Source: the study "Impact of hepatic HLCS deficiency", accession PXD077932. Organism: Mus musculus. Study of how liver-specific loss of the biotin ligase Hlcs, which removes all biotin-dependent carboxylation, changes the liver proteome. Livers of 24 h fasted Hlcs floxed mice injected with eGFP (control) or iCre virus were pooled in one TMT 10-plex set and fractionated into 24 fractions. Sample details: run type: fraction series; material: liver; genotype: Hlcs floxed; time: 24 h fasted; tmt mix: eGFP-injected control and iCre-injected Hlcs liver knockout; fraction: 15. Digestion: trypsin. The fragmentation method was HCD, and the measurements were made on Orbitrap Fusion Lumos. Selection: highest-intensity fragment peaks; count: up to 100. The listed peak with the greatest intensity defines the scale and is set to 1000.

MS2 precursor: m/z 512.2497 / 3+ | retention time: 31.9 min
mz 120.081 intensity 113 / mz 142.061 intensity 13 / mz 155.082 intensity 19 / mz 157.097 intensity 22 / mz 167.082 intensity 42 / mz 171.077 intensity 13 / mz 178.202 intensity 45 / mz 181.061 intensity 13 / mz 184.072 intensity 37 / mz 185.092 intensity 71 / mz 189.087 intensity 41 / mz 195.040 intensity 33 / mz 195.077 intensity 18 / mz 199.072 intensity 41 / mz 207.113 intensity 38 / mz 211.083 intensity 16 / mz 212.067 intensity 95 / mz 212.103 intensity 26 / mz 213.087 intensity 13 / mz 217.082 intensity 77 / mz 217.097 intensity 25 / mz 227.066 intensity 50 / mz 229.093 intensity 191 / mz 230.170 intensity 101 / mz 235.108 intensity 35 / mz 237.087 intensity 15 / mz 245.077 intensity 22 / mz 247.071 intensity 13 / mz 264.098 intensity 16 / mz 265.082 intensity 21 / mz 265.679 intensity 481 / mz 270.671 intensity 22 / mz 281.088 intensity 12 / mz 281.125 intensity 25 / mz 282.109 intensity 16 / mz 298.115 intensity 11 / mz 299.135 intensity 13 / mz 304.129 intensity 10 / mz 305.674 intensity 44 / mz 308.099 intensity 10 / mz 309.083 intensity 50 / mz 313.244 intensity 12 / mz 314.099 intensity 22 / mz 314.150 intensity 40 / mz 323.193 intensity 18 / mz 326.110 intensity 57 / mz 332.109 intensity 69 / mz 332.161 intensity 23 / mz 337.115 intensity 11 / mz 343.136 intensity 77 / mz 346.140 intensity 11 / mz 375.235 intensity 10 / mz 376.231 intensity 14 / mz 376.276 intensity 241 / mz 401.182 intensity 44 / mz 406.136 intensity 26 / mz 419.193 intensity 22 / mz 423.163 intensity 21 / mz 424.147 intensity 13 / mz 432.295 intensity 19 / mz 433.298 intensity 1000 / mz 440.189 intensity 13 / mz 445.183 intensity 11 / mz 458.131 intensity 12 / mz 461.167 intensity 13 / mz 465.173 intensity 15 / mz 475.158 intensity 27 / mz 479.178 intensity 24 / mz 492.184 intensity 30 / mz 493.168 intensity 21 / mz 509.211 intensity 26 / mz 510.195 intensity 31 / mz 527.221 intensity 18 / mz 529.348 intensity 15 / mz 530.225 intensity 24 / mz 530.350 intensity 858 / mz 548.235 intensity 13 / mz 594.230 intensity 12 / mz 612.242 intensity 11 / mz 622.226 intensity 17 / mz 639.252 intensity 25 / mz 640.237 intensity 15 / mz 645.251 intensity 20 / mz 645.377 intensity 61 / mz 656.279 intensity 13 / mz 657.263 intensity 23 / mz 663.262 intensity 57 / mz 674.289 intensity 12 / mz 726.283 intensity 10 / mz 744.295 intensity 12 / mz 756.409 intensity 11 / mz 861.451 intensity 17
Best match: NNNPSFSEDPGK(tmt)
Confidence in the match: near certain
Formula: C62[13C]4H100N17[15N]O24; Monoisotopic mass: 1533.7262 Da; Error: +0.7 ppm; Backbone bonds with an ion: 9 of 11; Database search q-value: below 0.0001; Neutral mass: 1533.727 Da; Residues the ladder does not order: S7-E8
What each peak is: 120.081 F immonium; 155.082 PG internal; 157.097 PS-CO internal; 167.082 PS-H2O internal; 185.092 PS internal; 189.087 SE-CO internal; 199.072 SE-H2O internal; 207.113 SF-CO internal; 211.083 b2-H2O; 212.067 b2-NH3; 212.103 NP internal; 213.087 DP internal; 217.082 SE internal; 217.097 SF-H2O internal; 227.066 ED-H2O internal; 229.093 b2; 230.170 intact tag; 235.108 SF internal; 245.077 ED internal; 265.679 y3^2; 281.125 NPS-H2O internal; 299.135 NPS internal; 314.099 SED-H2O internal; 314.150 PSF-H2O internal; 323.193 y4^2; 326.110 b3-NH3; 332.109 SED internal; 332.161 PSF internal; 343.136 b3; 376.276 y1; 419.193 PSFS internal; 423.163 b4-NH3; 433.298 y2; 440.189 b4; 479.178 FSED internal; 509.211 b5-H2O; 510.195 b5-NH3; 527.221 b5; 530.350 y3; 548.235 PSFSE internal; 645.377 y4; 656.279 b6-H2O; 657.263 b6-NH3; 663.262 PSFSED internal; 674.289 b6; 744.295 b7-NH3; 756.409 y5-H2O; 861.451 y6